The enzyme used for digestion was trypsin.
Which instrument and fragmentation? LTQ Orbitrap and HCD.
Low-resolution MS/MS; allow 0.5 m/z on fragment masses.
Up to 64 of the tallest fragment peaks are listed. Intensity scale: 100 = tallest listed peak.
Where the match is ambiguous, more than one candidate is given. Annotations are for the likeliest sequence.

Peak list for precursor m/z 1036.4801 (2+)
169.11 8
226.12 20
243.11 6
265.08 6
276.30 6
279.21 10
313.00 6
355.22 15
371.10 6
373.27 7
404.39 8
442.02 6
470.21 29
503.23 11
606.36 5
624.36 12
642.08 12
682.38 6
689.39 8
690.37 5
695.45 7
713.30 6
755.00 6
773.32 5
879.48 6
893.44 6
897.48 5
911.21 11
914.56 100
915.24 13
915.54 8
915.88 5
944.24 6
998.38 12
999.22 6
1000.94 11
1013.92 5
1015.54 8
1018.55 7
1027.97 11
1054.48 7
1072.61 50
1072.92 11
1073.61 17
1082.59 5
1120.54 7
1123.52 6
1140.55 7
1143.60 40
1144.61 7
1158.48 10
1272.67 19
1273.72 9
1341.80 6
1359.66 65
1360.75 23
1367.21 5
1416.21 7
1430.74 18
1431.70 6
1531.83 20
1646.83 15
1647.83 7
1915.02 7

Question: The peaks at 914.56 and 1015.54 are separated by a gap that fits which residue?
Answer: A residue mass of 101.05, that of threonine (T), matches the observed gap of 100.98.

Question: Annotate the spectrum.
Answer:
mz,ion
276.30,y2
404.39,y3
503.23,y4
689.39,y6
914.56,y8
1015.54,y9
1072.61,y10
1143.60,y11
1272.67,y12
1359.66,y13
1430.74,y14
1531.83,y15
1646.83,y16
1000.94,y19(2+)
169.11,b2
713.30,b7
1158.48,b12
897.48,y8-NH3
1054.48,y10-H2O
1341.80,y13-H2O
879.48,y17-H2O(2+)
279.21,b3-H2O
624.36,b6-H2O
695.45,b7-H2O
1140.55,b12-H2O
1144.61,y11 isotope
1273.72,y12 isotope
1360.75,y13 isotope
1431.70,y14 isotope
1647.83,y16 isotope

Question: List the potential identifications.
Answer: APQEDTASEAGTPQGEVQTR
Confidence: 99%

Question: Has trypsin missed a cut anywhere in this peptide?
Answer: No, none.

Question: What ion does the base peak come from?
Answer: m/z 914.56 is due to y8, that is, the last 8 residues (PQGEVQTR), charge 1+.